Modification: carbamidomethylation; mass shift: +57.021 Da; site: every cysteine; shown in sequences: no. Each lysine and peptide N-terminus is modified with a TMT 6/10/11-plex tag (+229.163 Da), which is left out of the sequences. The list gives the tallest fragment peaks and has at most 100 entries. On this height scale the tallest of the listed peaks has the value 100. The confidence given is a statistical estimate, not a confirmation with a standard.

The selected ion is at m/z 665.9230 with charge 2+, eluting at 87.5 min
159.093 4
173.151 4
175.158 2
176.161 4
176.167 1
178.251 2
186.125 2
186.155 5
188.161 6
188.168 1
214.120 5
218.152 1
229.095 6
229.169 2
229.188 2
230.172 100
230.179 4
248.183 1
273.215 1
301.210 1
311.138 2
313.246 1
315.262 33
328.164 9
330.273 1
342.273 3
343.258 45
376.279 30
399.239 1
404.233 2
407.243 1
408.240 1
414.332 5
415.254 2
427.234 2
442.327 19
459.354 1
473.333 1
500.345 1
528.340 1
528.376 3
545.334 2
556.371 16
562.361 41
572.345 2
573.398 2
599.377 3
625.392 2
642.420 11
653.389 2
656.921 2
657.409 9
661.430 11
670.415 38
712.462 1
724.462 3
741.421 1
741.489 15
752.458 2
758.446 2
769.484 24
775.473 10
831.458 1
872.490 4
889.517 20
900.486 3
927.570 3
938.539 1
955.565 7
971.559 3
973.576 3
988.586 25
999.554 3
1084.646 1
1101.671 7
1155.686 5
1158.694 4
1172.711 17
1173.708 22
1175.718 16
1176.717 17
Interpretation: IVNNVWK
Conf.: high
Runners-up: n/a
Modifications: only the fixed ones
Precursor mass error: +10.5 ppm
Source protein: Uncharacterized protein (Dhaf_2184, B8FSK7)
Protein positions: 455-461
Protein's organism: Desulfitobacterium hafniense
Order not shown by the fragments: none
Fragment annotation: y1 (376.28); y2 (562.36); y3 (661.43); y4 (775.47); y5 (889.52); y6 (988.59); b1 (343.26); b2 (442.33); b3 (556.37); b4 (670.42); b5 (769.48); b6 (955.57); y2-NH3 (545.33); y4-NH3 (758.45); y5-NH3 (872.49); y6-NH3 (971.56); b4-NH3 (653.39); b5-NH3 (752.46); b6-NH3 (938.54); a1 (315.26); a2 (414.33); a3 (528.38); a4 (642.42); a5 (741.49); a6 (927.57); precursor-H2O^2+ (656.92); precursor-NH3^2+ (657.41); int(VN-CO) (186.13); int(VN) (214.12); int(NN) (229.10); int(VNN) (328.16); int(VNNV) (427.23); Imm-W (159.09); cleaved tag (230.17)

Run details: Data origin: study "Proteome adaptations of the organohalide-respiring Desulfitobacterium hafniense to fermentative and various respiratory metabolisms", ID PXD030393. Sample species: Desulfitobacterium hafniense DCB-2. Sample details: strain: DCB-2; material: cells; extract: OFF-Gel peptide fraction; fraction: 12. Protease: trypsin. The instrument in this experiment was Orbitrap Fusion Lumos; ions were fragmented by HCD.